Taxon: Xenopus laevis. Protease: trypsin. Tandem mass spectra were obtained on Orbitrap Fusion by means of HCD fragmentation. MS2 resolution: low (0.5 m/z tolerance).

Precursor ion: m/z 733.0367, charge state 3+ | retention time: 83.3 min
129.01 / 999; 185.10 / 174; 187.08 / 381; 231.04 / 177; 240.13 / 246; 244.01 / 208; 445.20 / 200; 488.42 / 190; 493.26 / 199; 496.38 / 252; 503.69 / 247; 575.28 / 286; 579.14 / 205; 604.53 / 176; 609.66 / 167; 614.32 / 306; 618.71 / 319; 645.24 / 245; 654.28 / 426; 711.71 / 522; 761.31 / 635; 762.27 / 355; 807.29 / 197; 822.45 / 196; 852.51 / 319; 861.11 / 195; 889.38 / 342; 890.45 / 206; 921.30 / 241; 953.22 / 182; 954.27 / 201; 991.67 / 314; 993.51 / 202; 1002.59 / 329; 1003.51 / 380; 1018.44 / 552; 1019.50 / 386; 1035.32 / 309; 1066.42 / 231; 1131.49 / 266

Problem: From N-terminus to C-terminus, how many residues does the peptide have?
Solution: It contains 18 residues.

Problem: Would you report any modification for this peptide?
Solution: Yes, record oxidation on M8.

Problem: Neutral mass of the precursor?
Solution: The neutral mass is 2196.088 Da, from (m/z − 1.00728) × 3.

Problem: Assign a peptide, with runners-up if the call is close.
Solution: KSFNDDVM(+15.99)LIEKFVENPR, 99%

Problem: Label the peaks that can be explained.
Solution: 614.32 y5; 761.31 y6; 889.38 y7; 445.20 y7 2+; 1018.44 y8; 1131.49 y9; 861.11 y14 2+; 991.67 y16 2+; 1035.32 y17 2+; 953.22 b8; 1066.42 b9; 604.53 b15 3+; 762.27 y6 M+1; 890.45 y7 M+1; 1019.50 y8 M+1

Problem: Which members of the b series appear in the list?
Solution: b8, b9 and b15.

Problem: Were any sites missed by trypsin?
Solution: It contains 2, located after K1 and K12.

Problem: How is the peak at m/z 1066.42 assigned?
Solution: The peak at m/z 1066.42 belongs to b9, i.e. the first 9 residues (KSFNDDVML), charge 1+.

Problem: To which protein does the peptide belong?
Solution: Methylcrotonoyl-CoA carboxylase subunit alpha, mitochondrial (mccc1.S, Q6GMB7), residues 231 to 248 (not unique: other genes encoding it, 1).